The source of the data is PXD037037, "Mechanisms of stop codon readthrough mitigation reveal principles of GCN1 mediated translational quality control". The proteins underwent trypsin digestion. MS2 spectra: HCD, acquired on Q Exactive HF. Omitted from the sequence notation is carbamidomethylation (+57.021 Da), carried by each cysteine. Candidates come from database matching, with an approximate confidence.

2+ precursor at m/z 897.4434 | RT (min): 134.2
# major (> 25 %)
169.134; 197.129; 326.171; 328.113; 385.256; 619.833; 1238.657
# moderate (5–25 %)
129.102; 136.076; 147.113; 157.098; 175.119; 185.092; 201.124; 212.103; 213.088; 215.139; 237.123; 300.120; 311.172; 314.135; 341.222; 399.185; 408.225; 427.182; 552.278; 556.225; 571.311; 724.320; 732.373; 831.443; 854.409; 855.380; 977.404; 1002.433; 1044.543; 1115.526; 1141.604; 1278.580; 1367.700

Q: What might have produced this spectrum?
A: DDPVEPPNVVTMDPIR (0.98)

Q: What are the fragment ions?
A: 175.12 = y1 +R, 385.26 = y3 +PI, 732.37 = y6 +TMD, 831.44 = y7 +V, 1044.54 = y9 +NV, 1141.60 = y10 +P, 571.31 = y10 2+, 1238.66 = y11 +P, 619.83 = y11 2+, 1367.70 = y12 +E, 328.11 = b3 +DDP, 427.18 = b4 +V, 556.23 = b5 +E, 300.12 = a3, 399.19 = a4, 169.13 = PV-CO internal, 185.09 = DP-CO internal, 197.13 = PV internal, 201.12 = VT internal, 212.10 = PN internal, 213.09 = DP internal, 311.17 = PNV internal, 326.17 = PVE internal, 408.23 = PPNV internal

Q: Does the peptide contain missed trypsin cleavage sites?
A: Count: 0.

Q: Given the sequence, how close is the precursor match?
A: m/z (calc) = 897.4406; error = +3.2 ppm.

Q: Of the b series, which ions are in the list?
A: b3, b4 and b5.